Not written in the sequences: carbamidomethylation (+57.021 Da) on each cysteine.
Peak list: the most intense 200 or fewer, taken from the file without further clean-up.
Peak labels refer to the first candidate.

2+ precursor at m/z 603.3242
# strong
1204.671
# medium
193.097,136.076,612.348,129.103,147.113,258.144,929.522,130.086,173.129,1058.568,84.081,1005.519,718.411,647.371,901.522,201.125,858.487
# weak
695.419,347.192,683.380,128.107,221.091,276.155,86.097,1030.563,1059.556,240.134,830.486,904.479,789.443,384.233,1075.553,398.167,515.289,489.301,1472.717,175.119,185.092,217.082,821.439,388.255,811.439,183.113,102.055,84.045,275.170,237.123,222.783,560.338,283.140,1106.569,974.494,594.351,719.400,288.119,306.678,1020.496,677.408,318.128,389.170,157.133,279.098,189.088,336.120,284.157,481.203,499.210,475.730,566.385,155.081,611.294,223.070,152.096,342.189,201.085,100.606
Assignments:
  129.10 y1-H2O
  147.11 y1
  258.14 y2-NH3
  130.09 y1-NH3
  173.13 a2
  84.08 Imm-K-NH3
  1005.52 y10
  718.41 y7
  647.37 y6
  201.13 b2
  86.10 Imm-L/I
  904.48 y9
  789.44 y8
  489.30 y4
  388.26 y3
  183.11 b2-H2O
  84.05 Imm-Q-NH3
  275.17 y2
  560.34 y5
  1106.57 y11
  288.12 internal TDA
  318.13 internal TTD
  284.16 b3-H2O
Shortlist:
1. VTTDAASATLQK - 99%
Molecular formula: C50H88N14O20 | Matched intensity: 35% | Backbone bonds with an ion: 11 of 11 | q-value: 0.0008 | Protein's organism: Verticillium dahliae | Termini: one end was not made by the enzyme

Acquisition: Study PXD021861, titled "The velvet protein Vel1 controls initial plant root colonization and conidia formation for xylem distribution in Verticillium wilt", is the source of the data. Source organism: Verticillium dahliae JR2. Experimental condition: strain: JR2; material: mycelium; medium: potato dextrose medium; time: 72 h growth; extract: GFP-Trap affinity pull-down. Digestion was done with trypsin. The spectra were recorded on Q Exactive HF. Where isotope peaks gave a fragment's charge, it was converted to its singly charged m/z.